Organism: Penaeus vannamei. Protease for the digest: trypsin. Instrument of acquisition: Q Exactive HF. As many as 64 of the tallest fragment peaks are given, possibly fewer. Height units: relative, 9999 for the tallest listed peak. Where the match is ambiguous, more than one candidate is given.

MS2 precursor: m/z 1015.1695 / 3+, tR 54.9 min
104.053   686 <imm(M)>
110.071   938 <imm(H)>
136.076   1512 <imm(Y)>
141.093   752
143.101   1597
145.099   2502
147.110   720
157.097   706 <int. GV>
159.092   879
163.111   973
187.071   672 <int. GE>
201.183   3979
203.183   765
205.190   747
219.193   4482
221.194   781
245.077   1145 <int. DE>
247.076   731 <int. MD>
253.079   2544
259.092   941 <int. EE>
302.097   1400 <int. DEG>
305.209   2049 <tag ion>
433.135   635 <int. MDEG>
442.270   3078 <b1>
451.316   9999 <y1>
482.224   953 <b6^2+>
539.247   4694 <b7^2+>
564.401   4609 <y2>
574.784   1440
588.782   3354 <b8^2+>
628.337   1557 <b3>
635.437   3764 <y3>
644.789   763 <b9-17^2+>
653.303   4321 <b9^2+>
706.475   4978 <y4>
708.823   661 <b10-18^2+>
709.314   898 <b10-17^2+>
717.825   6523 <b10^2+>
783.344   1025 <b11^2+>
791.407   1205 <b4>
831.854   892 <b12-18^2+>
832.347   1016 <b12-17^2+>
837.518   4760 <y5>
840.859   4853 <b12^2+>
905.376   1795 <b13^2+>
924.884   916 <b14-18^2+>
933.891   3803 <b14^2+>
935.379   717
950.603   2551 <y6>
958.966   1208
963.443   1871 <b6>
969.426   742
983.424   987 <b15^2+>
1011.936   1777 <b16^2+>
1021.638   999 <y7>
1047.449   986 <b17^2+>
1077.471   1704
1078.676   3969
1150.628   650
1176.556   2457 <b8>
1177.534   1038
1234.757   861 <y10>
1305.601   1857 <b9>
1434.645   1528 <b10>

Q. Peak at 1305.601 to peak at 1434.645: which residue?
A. The residue mass of glutamate (E) is 129.043, which matches the gap of 129.044.

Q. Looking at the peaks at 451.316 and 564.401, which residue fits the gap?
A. The residue matching the gap of 113.085 is leucine or isoleucine (L/I), residue mass 113.084.

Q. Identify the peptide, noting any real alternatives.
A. (+304.21)-HGEYGDNVEEMDEGVGALMAALK(+304.21) (confident, 99%)

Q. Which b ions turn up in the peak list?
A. b1, b3, b4, b6, b7, b8, b9, b10, b11, b12, b13, b14, b15, b16 and b17.

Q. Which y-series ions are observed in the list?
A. y1, y2, y3, y4, y5, y6, y7 and y10.

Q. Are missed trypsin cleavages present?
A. None were missed.